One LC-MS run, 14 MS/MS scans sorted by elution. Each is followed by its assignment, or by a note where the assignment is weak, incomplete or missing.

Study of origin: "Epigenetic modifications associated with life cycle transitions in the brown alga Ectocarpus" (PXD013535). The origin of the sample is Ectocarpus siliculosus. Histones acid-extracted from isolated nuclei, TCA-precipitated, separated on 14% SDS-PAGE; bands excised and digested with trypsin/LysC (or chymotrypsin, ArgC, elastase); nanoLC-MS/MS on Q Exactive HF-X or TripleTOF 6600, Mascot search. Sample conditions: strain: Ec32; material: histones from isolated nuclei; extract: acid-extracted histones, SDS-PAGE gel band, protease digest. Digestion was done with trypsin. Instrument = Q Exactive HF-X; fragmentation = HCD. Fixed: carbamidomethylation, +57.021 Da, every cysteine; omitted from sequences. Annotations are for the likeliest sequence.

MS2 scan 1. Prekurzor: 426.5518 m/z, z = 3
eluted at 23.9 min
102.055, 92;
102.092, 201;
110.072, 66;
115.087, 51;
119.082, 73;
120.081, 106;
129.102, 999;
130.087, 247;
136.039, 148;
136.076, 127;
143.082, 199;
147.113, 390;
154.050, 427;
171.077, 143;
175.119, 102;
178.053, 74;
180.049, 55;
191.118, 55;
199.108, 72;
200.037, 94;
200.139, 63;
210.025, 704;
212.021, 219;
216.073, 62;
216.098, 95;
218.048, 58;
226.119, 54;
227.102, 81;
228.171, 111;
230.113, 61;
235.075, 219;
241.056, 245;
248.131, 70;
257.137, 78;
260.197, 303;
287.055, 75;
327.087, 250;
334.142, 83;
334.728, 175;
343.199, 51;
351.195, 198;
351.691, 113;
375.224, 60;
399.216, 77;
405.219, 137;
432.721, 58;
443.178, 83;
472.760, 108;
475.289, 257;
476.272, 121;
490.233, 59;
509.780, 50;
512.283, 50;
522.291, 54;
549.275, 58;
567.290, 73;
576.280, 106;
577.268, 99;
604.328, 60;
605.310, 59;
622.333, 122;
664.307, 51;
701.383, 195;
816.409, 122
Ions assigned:
ion	m/z
y(1)-18	129.10
y(1)	147.11
y(2)	260.20
y(4)	475.29
y(1)-17	130.09
b(2)	235.08
y(6)^2	351.20
y(6)	701.38
b(2)-64	171.08
precursor-64^3	405.22
y(7)	816.41
y(8)^2	472.76
b(5)	577.27
E immonium	102.06
b(3)	334.14
N[Deamidated]PET internal	443.18
y(5)	604.33
M[Oxidation]VKN[Deamidated] internal	490.23
y(9)^2	522.29
VKN[Deamidated] internal	343.20
Interpretation: SM[Oxidation]VKN[Deamidated]PETNLK
ID confidence: highly likely, 90%
Alternatives: SM[Oxidation]VKNPETN[Deamidated]LK - less likely, 5%
Too few site-determining ions to place the modification firmly.
Intensity explained: 43%
Protein: Glyceraldehyde-3-phosphate dehydrogenase (GAP, D7FSU9)
Residues: 63-73
Species: Ectocarpus siliculosus
Precursor neutral mass: 1276.634 Da

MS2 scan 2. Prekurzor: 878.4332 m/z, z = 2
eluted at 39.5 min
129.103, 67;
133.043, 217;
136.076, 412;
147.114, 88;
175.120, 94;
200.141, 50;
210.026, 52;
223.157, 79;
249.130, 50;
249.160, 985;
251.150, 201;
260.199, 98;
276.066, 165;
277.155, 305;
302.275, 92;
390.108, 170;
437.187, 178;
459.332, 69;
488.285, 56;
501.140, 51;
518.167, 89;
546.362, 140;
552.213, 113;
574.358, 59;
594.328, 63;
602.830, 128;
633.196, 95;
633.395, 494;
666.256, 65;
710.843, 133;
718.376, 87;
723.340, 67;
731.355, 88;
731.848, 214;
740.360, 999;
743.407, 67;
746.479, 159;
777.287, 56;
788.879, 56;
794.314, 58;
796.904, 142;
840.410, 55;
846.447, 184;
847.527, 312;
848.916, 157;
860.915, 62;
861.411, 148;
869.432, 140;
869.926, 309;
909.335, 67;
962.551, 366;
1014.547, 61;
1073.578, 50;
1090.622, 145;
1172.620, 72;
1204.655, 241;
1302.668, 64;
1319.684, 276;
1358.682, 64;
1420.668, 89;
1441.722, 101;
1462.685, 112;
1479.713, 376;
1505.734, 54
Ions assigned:
ion	m/z
precursor-17^2	869.93
b(2)	251.15
precursor-18^2	869.43
y(15)-64	1441.72
y(1)	175.12
a(2)	223.16
y(12)	1172.62
y(7)	743.41
y(14)	1358.68
y(10)	1014.55
y(15)	1505.73
Interpretation: HLM[Oxidation]GESAGLTPAEATVR
ID confidence: about even, 55%
Precursor neutral mass: 1754.852 Da

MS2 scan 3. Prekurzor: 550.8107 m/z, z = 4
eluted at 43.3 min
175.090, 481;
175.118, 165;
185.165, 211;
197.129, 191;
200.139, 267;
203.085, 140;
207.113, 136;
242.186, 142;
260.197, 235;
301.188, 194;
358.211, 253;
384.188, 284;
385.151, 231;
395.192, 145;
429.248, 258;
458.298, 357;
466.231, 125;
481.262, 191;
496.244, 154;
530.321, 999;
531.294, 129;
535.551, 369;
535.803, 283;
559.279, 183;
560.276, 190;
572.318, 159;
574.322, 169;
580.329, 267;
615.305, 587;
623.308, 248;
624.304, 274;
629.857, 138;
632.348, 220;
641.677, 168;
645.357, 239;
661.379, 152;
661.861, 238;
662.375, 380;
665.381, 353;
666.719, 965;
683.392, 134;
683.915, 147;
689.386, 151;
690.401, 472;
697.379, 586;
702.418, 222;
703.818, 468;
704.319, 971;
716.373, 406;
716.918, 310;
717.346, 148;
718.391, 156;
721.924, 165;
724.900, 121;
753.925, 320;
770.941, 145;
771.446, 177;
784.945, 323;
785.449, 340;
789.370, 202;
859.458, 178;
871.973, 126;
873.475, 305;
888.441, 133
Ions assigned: none
Interpretation: none found
Precursor neutral mass: 2199.214 Da

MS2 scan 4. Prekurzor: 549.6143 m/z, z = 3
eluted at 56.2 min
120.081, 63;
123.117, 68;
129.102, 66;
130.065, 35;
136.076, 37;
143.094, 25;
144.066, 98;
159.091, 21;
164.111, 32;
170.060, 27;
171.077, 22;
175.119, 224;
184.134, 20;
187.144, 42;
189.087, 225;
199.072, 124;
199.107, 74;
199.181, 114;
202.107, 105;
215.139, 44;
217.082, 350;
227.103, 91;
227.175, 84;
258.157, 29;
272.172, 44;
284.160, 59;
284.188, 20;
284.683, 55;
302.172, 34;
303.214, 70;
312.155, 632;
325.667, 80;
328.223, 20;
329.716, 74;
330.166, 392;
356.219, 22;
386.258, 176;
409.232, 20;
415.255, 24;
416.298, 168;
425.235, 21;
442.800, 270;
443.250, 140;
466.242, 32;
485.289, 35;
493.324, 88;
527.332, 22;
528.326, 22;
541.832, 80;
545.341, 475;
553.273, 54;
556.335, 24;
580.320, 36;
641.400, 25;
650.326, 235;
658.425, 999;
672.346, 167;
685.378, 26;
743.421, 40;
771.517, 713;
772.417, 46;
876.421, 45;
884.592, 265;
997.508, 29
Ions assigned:
ion	m/z
y(6)	650.33
y(1)	175.12
b(5)	672.35
y(6)^2	325.67
F immonium	120.08
y(5)	553.27
y(8)	876.42
y(4)	466.24
b(8)	997.51
W immonium	159.09
Interpretation: WRTVEVPEPSFGSR
ID confidence: highly likely, 85%
Intensity explained: 12%
Protein: Adhesin domain-containing protein (Esi_0024_0144, D8LJ91)
Residues: 17-30
Species: Ectocarpus siliculosus
Precursor neutral mass: 1645.821 Da

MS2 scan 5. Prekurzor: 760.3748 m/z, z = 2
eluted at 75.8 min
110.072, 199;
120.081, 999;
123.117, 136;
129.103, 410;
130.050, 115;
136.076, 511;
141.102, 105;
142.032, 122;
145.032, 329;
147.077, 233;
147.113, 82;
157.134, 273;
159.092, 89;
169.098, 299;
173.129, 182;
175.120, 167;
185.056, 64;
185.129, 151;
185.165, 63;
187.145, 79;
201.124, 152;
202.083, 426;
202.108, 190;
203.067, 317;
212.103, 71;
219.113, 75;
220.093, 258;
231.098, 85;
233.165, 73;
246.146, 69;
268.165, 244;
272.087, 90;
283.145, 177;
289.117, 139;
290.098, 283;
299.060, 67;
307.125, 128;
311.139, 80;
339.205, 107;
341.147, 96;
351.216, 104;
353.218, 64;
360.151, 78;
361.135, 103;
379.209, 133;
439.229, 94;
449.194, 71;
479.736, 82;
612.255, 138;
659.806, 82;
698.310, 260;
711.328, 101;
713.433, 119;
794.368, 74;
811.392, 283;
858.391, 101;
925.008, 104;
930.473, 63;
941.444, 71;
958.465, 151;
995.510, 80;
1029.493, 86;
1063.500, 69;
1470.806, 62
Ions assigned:
ion	m/z
F immonium	120.08
y(2)-18	202.08
y(2)-17	203.07
y(3)-17	290.10
a(2)	157.13
y(2)	220.09
PAV internal	268.17
b(2)	185.13
y(3)-18	289.12
y(3)	307.13
y(4)-17	361.14
PAVGN internal	439.23
b(11)	995.51
y(4)-18	360.15
b(4)	353.22
Interpretation: AIPAVGNSGDLFASNS
ID confidence: highly likely, 90%
Intensity explained: 35%
Protein: EF-hand domain-containing protein (Esi_0012_0179, D8LDM0)
Residues: 218-233
Species: Ectocarpus siliculosus
Precursor neutral mass: 1518.735 Da

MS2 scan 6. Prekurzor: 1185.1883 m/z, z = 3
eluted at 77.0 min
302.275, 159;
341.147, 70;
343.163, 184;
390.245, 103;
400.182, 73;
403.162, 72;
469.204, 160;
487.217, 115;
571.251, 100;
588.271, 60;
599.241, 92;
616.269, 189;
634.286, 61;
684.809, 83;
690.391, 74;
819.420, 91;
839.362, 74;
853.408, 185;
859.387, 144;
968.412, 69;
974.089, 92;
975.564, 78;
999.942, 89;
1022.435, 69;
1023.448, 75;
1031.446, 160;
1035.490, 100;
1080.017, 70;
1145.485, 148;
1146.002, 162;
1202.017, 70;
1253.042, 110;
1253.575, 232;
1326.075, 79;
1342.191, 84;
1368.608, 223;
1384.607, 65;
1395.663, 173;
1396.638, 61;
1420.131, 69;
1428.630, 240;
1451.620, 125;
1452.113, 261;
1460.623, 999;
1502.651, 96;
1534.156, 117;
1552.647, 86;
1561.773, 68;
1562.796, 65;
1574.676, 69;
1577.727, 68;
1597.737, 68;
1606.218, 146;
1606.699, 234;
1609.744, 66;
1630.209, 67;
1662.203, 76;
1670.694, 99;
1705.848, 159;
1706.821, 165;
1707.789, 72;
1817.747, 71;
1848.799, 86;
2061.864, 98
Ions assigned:
ion	m/z
y(27)^2	1460.62
y(27)-17^2	1452.11
y(27)-64^2	1428.63
y(11)	1253.58
y(12)	1368.61
b(6)-18	616.27
b(3)	343.16
y(18)^2	1031.45
b(5)-18	469.20
y(21)^2	1145.49
y(30)^2	1606.22
y(27)-18^2	1451.62
y(28)^2	1534.16
b(5)	487.22
y(3)	390.25
y(9)	1035.49
y(31)^2	1670.69
y(18)	2061.86
y(7)	819.42
y(12)^2	684.81
y(24)^2	1326.08
y(31)-17^2	1662.20
y(6)	690.39
b(4)	400.18
y(16)	1817.75
y(22)^2	1202.02
y(18)-18^2	1022.44
b(6)	634.29
Interpretation: NVEGSFPGDFTLGGNPFGSSW[Dioxidation]DAM[Oxidation]SEETQASKR
ID confidence: highly likely, 85%
Intensity explained: 56%
Precursor neutral mass: 3552.543 Da

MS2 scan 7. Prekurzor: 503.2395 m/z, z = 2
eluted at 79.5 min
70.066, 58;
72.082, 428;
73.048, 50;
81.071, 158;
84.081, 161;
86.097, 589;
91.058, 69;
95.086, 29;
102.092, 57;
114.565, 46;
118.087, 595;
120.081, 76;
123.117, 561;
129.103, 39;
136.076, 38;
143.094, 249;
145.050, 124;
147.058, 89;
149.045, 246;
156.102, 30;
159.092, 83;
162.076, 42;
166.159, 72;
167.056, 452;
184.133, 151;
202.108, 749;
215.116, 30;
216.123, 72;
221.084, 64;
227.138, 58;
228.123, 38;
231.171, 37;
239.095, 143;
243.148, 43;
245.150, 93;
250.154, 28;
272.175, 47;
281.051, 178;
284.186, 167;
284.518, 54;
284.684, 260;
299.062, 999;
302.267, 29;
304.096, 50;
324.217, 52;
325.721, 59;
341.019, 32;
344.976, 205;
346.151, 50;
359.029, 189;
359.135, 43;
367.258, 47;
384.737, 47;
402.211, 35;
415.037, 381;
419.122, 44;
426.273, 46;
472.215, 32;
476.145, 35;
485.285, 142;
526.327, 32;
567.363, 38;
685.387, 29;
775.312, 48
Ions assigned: none
Interpretation: not identified
Precursor neutral mass: 1004.464 Da

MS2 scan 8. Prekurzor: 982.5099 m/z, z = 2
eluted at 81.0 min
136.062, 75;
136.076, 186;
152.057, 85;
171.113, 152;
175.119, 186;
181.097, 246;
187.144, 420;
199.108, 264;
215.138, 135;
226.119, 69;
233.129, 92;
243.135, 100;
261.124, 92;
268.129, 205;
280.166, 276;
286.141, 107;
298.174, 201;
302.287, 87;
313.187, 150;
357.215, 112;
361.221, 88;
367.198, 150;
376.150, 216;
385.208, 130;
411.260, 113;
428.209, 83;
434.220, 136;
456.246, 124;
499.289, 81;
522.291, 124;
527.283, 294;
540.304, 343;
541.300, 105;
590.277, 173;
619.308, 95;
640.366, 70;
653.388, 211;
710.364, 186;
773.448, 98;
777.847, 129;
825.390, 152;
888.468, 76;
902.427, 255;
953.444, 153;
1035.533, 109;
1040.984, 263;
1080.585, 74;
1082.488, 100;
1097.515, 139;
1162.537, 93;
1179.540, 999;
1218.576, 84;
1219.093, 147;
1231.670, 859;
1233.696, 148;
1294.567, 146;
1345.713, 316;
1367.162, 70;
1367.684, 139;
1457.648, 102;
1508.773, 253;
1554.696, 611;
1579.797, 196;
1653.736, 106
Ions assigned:
ion	m/z
y(11)	1231.67
y(12)	1345.71
b(2)	199.11
y(13)	1508.77
b(2)-18	181.10
b(3)-18	268.13
y(14)	1579.80
Y immonium	136.08
y(1)	175.12
a(2)	171.11
b(4)-18	367.20
b(4)	385.21
b(5)	456.25
a(4)	357.22
b(3)	286.14
y(7)	773.45
b(6)	619.31
y(3)	361.22
Interpretation: PTSVAYNPVFDEVAISVR
ID confidence: almost certain, 99%
Intensity explained: 32%
Protein: Alkaline phosphatase (Esi_0016_0048, D7FLI4)
Residues: 62-79
Species: Ectocarpus siliculosus
Precursor neutral mass: 1963.005 Da

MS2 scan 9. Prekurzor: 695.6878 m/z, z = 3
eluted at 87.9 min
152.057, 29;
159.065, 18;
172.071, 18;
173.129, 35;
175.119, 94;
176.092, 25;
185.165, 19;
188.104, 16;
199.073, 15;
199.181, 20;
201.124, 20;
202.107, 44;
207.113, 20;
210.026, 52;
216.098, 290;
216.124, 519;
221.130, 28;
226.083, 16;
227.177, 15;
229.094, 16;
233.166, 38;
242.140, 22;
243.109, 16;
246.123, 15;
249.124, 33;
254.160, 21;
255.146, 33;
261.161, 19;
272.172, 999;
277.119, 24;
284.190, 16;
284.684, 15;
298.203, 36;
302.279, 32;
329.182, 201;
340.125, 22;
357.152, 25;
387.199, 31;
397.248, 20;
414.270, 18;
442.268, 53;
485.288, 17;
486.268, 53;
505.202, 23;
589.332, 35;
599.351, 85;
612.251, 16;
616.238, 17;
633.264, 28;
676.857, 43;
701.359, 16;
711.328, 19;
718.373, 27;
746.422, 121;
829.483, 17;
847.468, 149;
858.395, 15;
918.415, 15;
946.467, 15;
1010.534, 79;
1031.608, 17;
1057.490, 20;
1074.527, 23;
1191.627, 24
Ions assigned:
ion	m/z
y(2)	272.17
b(2)	216.10
b(3)	329.18
y(7)	847.47
y(6)	746.42
y(1)	175.12
y(5)	599.35
y(8)	1010.53
b(4)	442.27
y(4)	486.27
LF-28 internal	233.17
b(5)	589.33
TF internal	249.12
y(2)-17	255.15
y(3)	387.20
TF-28 internal	221.13
b(6)	718.37
NNQ internal	357.15
FE internal	277.12
b(9)	1074.53
FENN internal	505.20
y(2)-18	254.16
LL-28 internal	199.18
b(9)-17	1057.49
LF internal	261.16
a(4)	414.27
NN internal	229.09
a(2)	188.10
NQ internal	243.11
b(2)-17	199.07
LL internal	227.18
b(8)	946.47
Interpretation: TNLLFENNQYTFLVDPR picked at isotope +1
ID confidence: almost certain, 99%
Intensity explained: 68%
Protein: Large ribosomal subunit protein uL23c (rpl23, D1J750)
Residues: 22-38
Species: Ectocarpus siliculosus
Precursor neutral mass: 2084.042 Da (M+1 peak)

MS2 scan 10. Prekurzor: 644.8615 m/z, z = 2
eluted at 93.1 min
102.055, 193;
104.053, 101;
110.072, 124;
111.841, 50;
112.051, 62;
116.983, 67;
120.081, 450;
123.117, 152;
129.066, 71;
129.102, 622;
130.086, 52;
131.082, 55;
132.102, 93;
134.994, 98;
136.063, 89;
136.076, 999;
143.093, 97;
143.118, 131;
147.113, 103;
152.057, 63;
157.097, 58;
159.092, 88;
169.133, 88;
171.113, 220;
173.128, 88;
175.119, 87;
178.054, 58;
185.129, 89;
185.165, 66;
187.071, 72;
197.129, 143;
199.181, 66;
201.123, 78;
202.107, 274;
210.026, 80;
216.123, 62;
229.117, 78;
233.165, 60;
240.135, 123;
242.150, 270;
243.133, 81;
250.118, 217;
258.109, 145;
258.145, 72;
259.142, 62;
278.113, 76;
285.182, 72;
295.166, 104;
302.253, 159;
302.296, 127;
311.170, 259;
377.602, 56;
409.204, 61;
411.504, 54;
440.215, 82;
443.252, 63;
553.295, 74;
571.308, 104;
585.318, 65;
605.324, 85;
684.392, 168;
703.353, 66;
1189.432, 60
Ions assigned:
ion	m/z
Y immonium	136.08
b(3)	242.15
PVN internal	311.17
b(2)	171.11
E immonium	102.06
b(7)	684.39
a(2)	143.12
b(6)	571.31
y(2)	295.17
y(1)	132.10
y(5)	605.32
b(6)-18	553.30
LSEL internal	443.25
y(3)	409.20
Interpretation: VAALSELPVNYI
ID confidence: almost certain, 99%
Intensity explained: 35%
Protein: transketolase (Esi_0002_0327, D7FQF5)
Residues: 514-525
Species: Ectocarpus siliculosus
Precursor neutral mass: 1287.708 Da

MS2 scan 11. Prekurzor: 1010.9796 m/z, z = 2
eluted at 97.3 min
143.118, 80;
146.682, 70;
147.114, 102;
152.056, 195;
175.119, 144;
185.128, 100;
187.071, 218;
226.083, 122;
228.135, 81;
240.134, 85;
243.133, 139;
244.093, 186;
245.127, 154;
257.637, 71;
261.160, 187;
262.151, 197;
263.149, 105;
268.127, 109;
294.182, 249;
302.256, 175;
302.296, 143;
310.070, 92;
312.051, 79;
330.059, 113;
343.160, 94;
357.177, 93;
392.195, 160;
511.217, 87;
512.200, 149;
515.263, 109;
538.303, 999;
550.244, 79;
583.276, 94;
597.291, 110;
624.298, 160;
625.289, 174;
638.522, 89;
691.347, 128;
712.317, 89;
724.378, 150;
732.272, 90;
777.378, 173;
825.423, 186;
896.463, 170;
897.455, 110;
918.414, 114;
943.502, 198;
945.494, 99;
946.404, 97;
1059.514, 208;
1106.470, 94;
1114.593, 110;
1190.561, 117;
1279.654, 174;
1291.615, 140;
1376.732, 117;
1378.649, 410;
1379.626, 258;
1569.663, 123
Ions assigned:
ion	m/z
y(4)	538.30
y(11)	1378.65
y(2)	294.18
b(2)	187.07
y(8)	1059.51
EN internal	244.09
y(6)	825.42
b(6)-17	625.29
y(7)	896.46
b(6)-18	624.30
PFF internal	392.20
PF internal	245.13
y(5)	724.38
b(5)-17	512.20
y(10)	1291.62
EN-18 internal	226.08
y(9)	1190.56
b(3)-18	268.13
y(1)	147.11
VEN internal	343.16
b(10)-18	1106.47
ENL internal	357.18
b(7)-17	712.32
b(5)-18	511.22
NL internal	228.14
Interpretation: EGVENLSTMYATWPFFK picked at isotope +1
ID confidence: almost certain, 99%
Intensity explained: 53%
Protein: phosphoenolpyruvate carboxylase (PPC, D8LTN1)
Residues: 810-826
Species: Ectocarpus siliculosus
Precursor neutral mass: 2019.945 Da (M+1 peak)

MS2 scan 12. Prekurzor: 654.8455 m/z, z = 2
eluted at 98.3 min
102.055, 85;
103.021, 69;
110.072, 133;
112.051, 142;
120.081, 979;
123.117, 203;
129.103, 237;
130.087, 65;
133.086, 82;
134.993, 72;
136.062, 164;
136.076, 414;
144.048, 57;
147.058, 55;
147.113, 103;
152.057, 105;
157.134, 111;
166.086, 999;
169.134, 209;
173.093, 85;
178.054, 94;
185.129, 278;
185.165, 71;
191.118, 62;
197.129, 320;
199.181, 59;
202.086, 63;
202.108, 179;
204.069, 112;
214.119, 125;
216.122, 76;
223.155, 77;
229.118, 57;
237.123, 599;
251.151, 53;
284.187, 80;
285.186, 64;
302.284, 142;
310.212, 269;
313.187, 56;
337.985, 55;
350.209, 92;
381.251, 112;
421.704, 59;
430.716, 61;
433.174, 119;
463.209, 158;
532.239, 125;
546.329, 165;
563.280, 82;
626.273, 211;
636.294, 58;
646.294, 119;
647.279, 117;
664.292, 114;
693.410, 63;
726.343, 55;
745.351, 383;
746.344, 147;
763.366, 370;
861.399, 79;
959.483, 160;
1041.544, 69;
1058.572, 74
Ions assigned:
ion	m/z
y(1)	166.09
F immonium	120.08
y(2)	237.12
Y immonium	136.08
b(7)-18	745.35
b(7)	763.37
VP internal	197.13
IA internal	185.13
PVI internal	310.21
VP-28 internal	169.13
y(5)	546.33
b(9)	959.48
VN internal	214.12
b(5)-18	532.24
b(4)-18	433.17
b(6)	664.29
PVIA internal	381.25
IA-28 internal	157.13
y(3)	350.21
a(1)	102.06
a(2)	173.09
VNV internal	313.19
Interpretation: EASYVNVPVIAF
ID confidence: highly likely, 90%
Intensity explained: 60%
Protein: Small ribosomal subunit protein uS2 (Esi_0110_0002, D7FHP2)
Residues: 138-149
Species: Ectocarpus siliculosus
Precursor neutral mass: 1307.676 Da

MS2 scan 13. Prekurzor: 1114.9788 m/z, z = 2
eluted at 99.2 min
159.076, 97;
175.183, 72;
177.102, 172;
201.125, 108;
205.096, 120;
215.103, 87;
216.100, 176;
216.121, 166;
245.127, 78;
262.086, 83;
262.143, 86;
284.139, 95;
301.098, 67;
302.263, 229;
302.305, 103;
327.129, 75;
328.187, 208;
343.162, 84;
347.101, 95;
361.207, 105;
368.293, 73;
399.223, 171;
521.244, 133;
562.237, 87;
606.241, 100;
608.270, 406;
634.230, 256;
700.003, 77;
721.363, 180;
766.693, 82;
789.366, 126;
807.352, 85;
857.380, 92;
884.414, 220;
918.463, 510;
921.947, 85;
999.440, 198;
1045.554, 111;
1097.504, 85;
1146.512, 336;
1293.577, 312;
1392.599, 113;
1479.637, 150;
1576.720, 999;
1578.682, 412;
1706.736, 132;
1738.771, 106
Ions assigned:
ion	m/z
y(12)	1576.72
y(5)	608.27
y(9)	1146.51
y(10)	1293.58
b(6)-18	634.23
y(7)	884.41
y(8)	999.44
y(6)	721.36
a(2)	177.10
y(11)	1479.64
y(4)	521.24
b(2)	205.10
IS internal	201.13
y(3)	361.21
GT internal	159.08
PW internal	284.14
VD internal	215.10
y(2)	262.14
TC internal	262.09
Interpretation: GFGTCEPWFFDYISCVDK picked at isotope +1
ID confidence: almost certain, 99%
Intensity explained: 52%
Protein: Ubiquinol cytochrome c reductase subunit 6 (QCR, D8LEI8)
Residues: 41-58
Species: Ectocarpus siliculosus
Precursor neutral mass: 2227.943 Da (M+1 peak)

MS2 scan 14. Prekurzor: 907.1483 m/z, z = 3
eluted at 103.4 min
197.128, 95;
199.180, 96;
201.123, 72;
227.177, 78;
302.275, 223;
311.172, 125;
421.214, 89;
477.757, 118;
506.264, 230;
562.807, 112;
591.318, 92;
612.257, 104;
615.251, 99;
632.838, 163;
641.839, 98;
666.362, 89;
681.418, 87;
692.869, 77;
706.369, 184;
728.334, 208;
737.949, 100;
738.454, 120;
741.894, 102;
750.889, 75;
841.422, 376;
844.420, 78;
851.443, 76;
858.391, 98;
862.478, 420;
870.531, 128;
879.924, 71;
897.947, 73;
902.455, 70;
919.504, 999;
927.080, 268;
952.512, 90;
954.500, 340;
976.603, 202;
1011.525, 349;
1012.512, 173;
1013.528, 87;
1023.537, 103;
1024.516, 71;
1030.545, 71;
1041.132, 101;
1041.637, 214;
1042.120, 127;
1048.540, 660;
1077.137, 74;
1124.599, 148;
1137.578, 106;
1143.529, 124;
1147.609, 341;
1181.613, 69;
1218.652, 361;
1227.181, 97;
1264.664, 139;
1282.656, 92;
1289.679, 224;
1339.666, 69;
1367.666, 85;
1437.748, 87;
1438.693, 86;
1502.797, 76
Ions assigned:
ion	m/z
y(8)	919.50
y(9)	1048.54
y(7)	862.48
b(8)	841.42
y(11)	1218.65
b(10)	1011.53
y(10)	1147.61
b(9)	954.50
b(10)^2	506.26
y(12)	1289.68
b(7)	728.33
b(14)-18^2	706.37
b(13)-18^2	632.84
b(11)	1124.60
b(13)-18	1264.66
PVN internal	311.17
b(9)^2	477.76
b(11)^2	562.81
b(15)-18^2	741.89
b(6)	615.25
b(13)^2	641.84
LL-28 internal	199.18
PV internal	197.13
b(13)	1282.66
b(12)^2	591.32
y(5)	666.36
b(8)^2	421.21
LL internal	227.18
b(15)^2	750.89
y(9)-18	1030.55
b(12)	1181.61
Interpretation: HYDAGALLLGLGTFAAVEGPVNTYLR picked at isotope +1
ID confidence: almost certain, 99%
Intensity explained: 65%
Protein: Uncharacterized protein (Esi_0211_0025, D7FR78)
Residues: 224-249
Species: Ectocarpus siliculosus
Precursor neutral mass: 2718.423 Da (M+1 peak)